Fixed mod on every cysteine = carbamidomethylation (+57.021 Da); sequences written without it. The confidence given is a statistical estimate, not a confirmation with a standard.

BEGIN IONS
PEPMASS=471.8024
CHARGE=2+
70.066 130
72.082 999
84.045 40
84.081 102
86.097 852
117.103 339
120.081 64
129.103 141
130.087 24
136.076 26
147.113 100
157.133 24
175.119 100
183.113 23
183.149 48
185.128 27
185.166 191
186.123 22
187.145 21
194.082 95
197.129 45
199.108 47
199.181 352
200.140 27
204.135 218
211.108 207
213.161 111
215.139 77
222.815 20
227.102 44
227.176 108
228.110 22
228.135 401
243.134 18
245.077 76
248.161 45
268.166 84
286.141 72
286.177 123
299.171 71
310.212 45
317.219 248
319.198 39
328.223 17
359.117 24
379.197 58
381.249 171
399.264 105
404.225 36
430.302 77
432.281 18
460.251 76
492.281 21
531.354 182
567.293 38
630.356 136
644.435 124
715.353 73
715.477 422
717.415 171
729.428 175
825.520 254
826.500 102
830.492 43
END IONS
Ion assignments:
m/z 72.082: immonium V
m/z 84.045: immonium Q-NH3
m/z 84.081: immonium K-NH3
m/z 86.097: immonium L/I
m/z 129.103: y(1)-H2O
m/z 130.087: y(1)-NH3
m/z 147.113: y(1)
m/z 157.133: int(AI-CO)
m/z 185.128: int(AI)
m/z 186.123: y(2)-H2O
m/z 187.145: int(IT-CO)
m/z 197.129: int(IT-H2O)
m/z 199.181: int(IL-CO)
m/z 200.140: a(2)
m/z 204.135: y(2)
m/z 211.108: b(2)-NH3
m/z 215.139: int(IT)
m/z 227.176: int(IL)
m/z 228.135: b(2)
m/z 268.166: int(AIT-H2O)
m/z 286.177: int(AIT)
m/z 299.171: b(3)
m/z 310.212: int(ITI-H2O)
m/z 317.219: y(3)
m/z 328.223: int(ITI)
m/z 430.302: y(4)
m/z 531.354: y(5)
m/z 644.435: y(6)
m/z 715.477: y(7)
m/z 825.520: y(8)-H2O
m/z 826.500: y(8)-NH3
Interpretation: VQAITILGK
Confidence in the match: 0.99
Close rivals: none
Modifications: none
Precursor error: -0.8 ppm
Backbone bonds with an ion: 7 of 8
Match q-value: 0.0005
Organism: Sordaria macrospora

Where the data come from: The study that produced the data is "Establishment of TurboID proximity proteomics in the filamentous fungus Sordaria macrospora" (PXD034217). The sample was sourced from Sordaria macrospora. Sample details: material: mycelium; medium: Sordaria Westergaard's medium with 50 nM biotin and 40 mg/L arginine; time: 4 days growth; treatment: biotin boost 10 µM, 30 min; extract: biotin affinity purification (Strep-Tactin). Protein cleavage by trypsin. Acquisition was done on Q Exactive HF. Note that fragments of known charge are reported as if singly charged.